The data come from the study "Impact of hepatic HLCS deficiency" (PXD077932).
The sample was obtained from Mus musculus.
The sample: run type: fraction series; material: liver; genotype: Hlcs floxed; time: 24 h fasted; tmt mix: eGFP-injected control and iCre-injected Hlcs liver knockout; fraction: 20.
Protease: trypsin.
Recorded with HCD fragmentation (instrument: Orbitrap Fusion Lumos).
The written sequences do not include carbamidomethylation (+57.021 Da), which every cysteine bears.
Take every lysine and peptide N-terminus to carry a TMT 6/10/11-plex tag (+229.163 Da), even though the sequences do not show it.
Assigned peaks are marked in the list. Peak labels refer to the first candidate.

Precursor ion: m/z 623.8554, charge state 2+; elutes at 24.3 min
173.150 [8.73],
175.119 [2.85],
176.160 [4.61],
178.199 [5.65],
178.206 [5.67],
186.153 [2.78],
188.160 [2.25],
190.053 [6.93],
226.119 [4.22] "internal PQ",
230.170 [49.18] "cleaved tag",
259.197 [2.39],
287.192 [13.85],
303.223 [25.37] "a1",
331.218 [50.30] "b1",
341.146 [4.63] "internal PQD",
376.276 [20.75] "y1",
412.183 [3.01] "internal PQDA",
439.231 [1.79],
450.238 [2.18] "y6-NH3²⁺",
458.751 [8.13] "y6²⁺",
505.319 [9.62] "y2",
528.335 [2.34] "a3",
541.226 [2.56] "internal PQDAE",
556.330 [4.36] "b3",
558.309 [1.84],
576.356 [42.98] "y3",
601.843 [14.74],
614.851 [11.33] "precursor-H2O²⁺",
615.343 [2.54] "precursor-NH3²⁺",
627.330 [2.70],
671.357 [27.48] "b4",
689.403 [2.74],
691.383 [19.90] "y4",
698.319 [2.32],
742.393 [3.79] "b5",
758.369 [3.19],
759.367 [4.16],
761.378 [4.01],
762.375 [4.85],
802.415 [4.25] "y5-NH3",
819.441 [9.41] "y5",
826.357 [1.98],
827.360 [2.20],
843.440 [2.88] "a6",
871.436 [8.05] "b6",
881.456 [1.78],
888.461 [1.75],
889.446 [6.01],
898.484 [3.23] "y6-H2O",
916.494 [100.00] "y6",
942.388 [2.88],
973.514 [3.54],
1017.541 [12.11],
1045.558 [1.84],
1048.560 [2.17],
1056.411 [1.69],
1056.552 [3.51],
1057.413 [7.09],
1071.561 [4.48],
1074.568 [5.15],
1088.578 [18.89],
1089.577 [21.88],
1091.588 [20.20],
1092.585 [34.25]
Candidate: TPQDAEK
ID confidence: 99%
Also possible: -
Mods: only the fixed ones
Matched intensity: 63%
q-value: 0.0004
Stretches of unproven order: none